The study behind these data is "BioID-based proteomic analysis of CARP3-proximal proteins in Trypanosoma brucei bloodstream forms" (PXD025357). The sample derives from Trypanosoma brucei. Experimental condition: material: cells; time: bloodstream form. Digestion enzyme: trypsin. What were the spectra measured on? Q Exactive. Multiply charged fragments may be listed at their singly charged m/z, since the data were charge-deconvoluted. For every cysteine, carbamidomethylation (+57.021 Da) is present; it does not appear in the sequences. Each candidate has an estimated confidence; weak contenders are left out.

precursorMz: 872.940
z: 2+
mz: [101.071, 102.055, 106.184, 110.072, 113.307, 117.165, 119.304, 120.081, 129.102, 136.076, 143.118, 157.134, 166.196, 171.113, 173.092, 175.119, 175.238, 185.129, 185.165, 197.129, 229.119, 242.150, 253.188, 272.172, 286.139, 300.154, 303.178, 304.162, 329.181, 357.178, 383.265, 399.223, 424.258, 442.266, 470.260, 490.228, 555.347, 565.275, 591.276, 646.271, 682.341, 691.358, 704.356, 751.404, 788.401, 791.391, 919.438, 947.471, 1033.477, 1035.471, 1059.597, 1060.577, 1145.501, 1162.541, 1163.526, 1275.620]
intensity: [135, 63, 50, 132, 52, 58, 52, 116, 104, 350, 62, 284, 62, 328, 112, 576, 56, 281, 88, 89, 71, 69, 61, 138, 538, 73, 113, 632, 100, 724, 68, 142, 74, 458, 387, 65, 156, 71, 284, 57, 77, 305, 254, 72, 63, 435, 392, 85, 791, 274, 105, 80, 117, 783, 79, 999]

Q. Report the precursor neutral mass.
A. 1743.865 Da, i.e. (m/z − 1.00728) × 2.

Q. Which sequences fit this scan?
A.
1) ALDGLLQDQSLTADQ[+0.9840]R (prob. 0.99)

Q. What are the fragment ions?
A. y1 (175.119), y2 (304.162), y4 (490.228), y5 (591.276), y6 (704.356), y7 (791.391), y8 (919.438), y10 (1162.541), y11 (1275.620), b2 (185.129), b3 (300.154), b4 (357.178), b5 (470.260), y10-17 (1145.501), a2 (157.134), a4 (329.181), a5 (442.266), int GL-28 (143.118), int GL (171.113), int TA (173.092), int LD (229.119), int LQ (242.150), int LDG (286.139), int LDGL (399.223), immonium Q (101.071)

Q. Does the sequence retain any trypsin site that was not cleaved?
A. There are none.

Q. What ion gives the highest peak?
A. m/z 1275.620 is labelled y11, which refers to the last 11 residues (LQDQSLTADQR), charge 1+.

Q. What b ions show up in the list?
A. b2, b3, b4 and b5.